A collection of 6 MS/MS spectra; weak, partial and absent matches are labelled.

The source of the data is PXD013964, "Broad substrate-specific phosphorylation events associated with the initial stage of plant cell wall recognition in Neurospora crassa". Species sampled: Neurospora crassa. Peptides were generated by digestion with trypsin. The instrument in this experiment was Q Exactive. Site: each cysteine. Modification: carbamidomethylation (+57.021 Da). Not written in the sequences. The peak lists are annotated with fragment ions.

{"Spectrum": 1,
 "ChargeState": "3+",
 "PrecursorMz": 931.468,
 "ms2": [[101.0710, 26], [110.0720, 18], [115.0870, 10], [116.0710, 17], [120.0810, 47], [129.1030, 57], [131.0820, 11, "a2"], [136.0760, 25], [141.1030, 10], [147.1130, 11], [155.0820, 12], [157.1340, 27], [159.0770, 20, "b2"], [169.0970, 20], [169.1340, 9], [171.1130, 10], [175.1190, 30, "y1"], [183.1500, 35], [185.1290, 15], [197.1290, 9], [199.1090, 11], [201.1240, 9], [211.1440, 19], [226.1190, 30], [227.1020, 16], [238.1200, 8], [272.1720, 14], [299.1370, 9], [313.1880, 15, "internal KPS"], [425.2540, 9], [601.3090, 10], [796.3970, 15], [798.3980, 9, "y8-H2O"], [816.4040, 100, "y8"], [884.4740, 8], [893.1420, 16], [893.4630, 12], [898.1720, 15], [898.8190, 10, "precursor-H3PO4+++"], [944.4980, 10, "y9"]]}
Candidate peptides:
1. SAVGDTVIARPTGMTT[+79.9663]PLKPSAPAMSR | 0.25
2. SAVGDTVIARPTGMT[+79.9663]TPLKPSAPAMSR | 0.10
3. SAVGDT[+79.9663]VIARPTGMTTPLKPSAPAMSR | 0.10
4. S[+79.9663]AVGDTVIARPTGMTTPLKPSAPAMSR | 0.05

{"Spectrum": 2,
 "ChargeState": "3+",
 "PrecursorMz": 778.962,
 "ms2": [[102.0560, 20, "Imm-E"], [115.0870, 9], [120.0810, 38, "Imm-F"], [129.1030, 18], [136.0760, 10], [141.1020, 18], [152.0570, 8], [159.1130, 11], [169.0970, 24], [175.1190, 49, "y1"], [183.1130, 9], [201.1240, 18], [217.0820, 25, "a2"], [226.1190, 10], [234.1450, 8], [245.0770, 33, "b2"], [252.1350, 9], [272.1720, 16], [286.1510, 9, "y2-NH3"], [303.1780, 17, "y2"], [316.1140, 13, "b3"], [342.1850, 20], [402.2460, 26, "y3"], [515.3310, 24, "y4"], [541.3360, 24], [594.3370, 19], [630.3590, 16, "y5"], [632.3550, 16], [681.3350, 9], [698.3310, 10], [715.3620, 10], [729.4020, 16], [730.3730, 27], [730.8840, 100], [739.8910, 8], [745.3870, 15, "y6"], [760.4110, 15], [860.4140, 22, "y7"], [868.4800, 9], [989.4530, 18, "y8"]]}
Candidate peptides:
1. DEAEDES[+79.9663]DFEVEDDDIVQR | 0.99

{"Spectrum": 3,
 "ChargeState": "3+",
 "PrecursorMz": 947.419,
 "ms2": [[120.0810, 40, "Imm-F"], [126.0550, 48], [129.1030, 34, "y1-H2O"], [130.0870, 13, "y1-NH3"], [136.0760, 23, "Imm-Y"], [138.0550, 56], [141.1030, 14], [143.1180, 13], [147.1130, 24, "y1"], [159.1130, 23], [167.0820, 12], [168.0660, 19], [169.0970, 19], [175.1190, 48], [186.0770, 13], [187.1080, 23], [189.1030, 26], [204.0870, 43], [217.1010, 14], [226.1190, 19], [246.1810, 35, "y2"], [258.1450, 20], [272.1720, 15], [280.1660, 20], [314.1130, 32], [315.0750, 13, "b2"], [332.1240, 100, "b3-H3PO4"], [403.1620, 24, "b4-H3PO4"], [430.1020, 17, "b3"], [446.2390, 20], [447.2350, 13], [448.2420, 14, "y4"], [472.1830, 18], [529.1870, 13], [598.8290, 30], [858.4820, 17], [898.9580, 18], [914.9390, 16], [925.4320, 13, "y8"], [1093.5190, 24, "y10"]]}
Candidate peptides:
1. S[+79.9663]FDASAANVRPFSESTPAYENASDVK | 0.85

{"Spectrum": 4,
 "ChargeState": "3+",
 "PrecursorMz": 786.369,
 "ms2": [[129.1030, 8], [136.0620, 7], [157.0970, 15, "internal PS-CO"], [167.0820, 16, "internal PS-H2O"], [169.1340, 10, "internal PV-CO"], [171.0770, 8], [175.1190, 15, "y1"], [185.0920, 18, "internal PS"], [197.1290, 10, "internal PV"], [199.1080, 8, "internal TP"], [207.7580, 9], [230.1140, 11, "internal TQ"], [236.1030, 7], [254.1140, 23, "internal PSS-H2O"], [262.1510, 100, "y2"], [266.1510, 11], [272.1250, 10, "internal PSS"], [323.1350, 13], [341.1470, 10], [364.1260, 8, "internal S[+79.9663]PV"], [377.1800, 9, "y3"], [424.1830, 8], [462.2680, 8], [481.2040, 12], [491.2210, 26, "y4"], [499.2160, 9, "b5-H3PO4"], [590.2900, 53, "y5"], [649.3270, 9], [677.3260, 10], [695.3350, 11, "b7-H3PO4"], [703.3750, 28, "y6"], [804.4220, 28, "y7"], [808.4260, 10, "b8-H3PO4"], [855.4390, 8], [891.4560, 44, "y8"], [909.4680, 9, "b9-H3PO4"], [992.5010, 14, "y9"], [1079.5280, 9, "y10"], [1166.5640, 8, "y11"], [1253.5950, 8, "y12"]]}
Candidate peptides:
1. EATQS[+79.9663]PVLTPSSSTSTLVNDSR | 0.80
2. EAT[+79.9663]QSPVLTPSSSTSTLVNDSR | 0.10
3. EATQSPVLT[+79.9663]PSSSTSTLVNDSR | 0.10

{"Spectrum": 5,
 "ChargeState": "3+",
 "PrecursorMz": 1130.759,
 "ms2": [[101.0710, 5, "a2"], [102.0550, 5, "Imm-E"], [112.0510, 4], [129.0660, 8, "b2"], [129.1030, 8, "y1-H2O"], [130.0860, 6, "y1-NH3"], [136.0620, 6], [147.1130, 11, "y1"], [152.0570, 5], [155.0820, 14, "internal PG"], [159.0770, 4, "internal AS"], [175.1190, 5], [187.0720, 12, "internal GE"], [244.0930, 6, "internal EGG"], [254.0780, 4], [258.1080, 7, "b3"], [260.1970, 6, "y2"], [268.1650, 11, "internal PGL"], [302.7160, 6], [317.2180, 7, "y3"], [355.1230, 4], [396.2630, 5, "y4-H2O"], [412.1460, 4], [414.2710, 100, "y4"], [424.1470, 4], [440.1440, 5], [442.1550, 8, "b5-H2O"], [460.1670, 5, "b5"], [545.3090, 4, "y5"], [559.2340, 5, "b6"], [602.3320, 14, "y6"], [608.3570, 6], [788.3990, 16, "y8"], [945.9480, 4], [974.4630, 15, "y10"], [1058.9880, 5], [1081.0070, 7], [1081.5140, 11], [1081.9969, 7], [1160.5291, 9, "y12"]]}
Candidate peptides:
1. GAESDVGNGEASGDGEEGGSS[+79.9663]DGEGEGEGEGMPGLK | 0.35
2. GAESDVGNGEASGDGEEGGS[+79.9663]SDGEGEGEGEGMPGLK | 0.30
3. GAESDVGNGEAS[+79.9663]GDGEEGGSSDGEGEGEGEGMPGLK | 0.25

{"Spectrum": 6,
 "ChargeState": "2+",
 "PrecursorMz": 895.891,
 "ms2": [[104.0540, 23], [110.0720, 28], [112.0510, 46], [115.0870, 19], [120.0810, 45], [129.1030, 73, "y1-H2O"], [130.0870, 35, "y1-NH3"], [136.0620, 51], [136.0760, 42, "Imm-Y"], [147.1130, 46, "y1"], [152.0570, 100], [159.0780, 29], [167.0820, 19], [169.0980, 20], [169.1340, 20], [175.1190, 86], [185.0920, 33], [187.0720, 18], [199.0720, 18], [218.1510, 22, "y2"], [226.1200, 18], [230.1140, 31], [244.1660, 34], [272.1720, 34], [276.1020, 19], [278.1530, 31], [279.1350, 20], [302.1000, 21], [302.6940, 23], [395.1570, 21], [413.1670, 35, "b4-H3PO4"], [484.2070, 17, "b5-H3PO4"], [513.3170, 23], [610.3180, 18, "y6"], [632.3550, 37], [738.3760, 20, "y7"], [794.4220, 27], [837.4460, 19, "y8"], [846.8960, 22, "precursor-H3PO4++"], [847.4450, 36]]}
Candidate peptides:
1. [+42.0106]-ADTT[+79.9663]ASDAVVQASYAAK | 0.70
2. [+42.0106]-ADTTAS[+79.9663]DAVVQASYAAK | 0.10
3. [+42.0106]-ADT[+79.9663]TASDAVVQASYAAK | 0.10